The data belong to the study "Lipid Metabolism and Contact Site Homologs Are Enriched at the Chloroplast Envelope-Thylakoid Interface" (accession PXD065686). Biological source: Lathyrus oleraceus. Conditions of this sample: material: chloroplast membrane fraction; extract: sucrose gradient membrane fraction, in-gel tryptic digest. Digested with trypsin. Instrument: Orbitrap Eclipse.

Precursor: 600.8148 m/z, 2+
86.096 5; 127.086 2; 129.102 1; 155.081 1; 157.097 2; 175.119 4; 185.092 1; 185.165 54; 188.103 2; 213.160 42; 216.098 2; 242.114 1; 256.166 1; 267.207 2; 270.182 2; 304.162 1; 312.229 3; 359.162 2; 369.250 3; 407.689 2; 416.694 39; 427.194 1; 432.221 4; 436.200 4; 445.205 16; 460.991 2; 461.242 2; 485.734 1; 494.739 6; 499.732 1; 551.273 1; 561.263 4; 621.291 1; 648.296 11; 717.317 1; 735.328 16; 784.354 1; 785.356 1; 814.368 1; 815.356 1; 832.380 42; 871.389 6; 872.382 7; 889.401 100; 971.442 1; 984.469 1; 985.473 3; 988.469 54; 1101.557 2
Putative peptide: VLVGPSSEQER (0.99)
Mods: none; Elemental formula: C50H85N15O19; Calculated monoisotopic mass: 1199.6146 Da; Precursor mass error: +0.4 ppm; Intensity explained: 95%; Bond coverage: 10 of 10; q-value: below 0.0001
Interpreted peaks:
889.401,y8
185.165,a2
988.469,y9
832.380,y7
213.160,b2
416.694,y7 2+
445.205,y8 2+
735.328,y6
648.296,y5
872.382,y8-NH3
494.739,y9 2+
871.389,y8-H2O
86.096,imm(L/I)
175.119,y1
432.221,y3
436.200,y8-H2O 2+
561.263,y4
312.229,b3
369.250,b4
127.086,internal-GP-CO
157.097,internal-VG
1101.557,y10
359.162,y6-H2O 2+
270.182,internal-LVG
407.689,y7-H2O 2+
814.368,y7-H2O
155.081,internal-GP
717.317,y6-H2O
815.356,y7-NH3
185.092,internal-PS
304.162,y2
242.114,internal-GPS
129.102,internal-VG-CO
485.734,y9-H2O 2+
971.442,y9-NH3